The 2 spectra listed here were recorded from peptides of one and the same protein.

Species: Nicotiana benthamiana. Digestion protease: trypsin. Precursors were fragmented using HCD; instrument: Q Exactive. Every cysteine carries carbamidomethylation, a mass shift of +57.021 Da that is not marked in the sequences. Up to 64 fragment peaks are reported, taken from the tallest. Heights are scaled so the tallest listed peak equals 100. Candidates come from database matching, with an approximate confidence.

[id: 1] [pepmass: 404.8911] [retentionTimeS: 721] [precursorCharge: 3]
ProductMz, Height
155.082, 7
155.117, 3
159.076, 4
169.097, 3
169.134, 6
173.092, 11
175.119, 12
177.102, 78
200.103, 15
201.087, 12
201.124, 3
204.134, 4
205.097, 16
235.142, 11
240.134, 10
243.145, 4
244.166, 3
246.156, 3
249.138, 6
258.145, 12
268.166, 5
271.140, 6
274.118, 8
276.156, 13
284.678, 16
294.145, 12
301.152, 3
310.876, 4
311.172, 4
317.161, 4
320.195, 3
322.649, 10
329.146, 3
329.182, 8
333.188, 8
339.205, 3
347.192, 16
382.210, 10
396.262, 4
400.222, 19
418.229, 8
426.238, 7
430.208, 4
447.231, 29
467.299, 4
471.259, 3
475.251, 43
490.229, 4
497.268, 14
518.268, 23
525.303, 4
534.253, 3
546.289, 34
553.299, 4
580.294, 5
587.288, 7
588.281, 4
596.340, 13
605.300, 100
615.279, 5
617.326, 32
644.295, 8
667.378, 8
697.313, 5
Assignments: y5 at 475.251, y6 at 546.289, y7 at 617.326, b4 at 400.222, y3 at 347.192, int AAG at 200.103, b5 at 497.268, b6 at 596.340, y2 at 276.156, y2-H2O at 258.145, b2 at 201.087, a2 at 173.092, b4-H2O at 382.210, b5-H2O++ at 240.134, b7 at 667.378, b3 at 329.182, y4 at 418.229, b5++ at 249.138, int AAGA at 271.140, int APV at 268.166, int KAPV at 396.262, b3-H2O at 311.172, int GAAE at 329.146, int APVA at 339.205
Possible peptides:
1. AEKAPVAAGAAEK	high

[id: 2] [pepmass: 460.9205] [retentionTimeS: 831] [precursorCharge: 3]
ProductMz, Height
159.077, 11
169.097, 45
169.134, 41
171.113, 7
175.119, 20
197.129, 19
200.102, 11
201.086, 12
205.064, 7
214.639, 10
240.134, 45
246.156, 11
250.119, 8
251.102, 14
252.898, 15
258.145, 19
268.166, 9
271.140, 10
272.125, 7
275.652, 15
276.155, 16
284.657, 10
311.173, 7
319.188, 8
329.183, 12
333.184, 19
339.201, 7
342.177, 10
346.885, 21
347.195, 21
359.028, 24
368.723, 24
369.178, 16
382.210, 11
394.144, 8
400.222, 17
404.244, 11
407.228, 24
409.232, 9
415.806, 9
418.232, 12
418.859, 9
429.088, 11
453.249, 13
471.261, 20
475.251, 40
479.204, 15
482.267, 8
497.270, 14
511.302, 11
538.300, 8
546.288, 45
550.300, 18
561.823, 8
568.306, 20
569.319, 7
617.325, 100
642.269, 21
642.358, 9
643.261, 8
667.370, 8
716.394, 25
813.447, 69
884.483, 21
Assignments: y7 at 617.325, y9 at 813.447, b2 at 169.097, b3 at 240.134, y6 at 546.288, int PV-CO at 169.134, y5 at 475.251, y8 at 716.394, y9++ at 407.228, y10 at 884.483, y3 at 347.195, b6 at 568.306, b7++ at 333.184, y2-H2O at 258.145, int PV at 197.129, b6-H2O at 550.300, y4-H2O at 400.222, b4 at 369.178, y2 at 276.155, b6-H2O++ at 275.652, b5 at 497.270, int AE at 201.086, y3-H2O at 329.183, y4 at 418.232, int AAG at 200.102, int AAGA at 271.140, b6++ at 284.657, b9-H2O++ at 409.232, int APV at 268.166, b11++ at 482.267, int VA at 171.113, int APVA at 339.201, int AAE at 272.125
Possible peptides:
1. PAAEKAPVAAGAAEK	high

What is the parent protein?
Histone H2B (H2b, A2IBL2).

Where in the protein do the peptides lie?
PAAEKAPVAAGAAEK (14-28), AEKAPVAAGAAEK (16-28).

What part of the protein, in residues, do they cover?
15 of 147 amino acid residues (10%).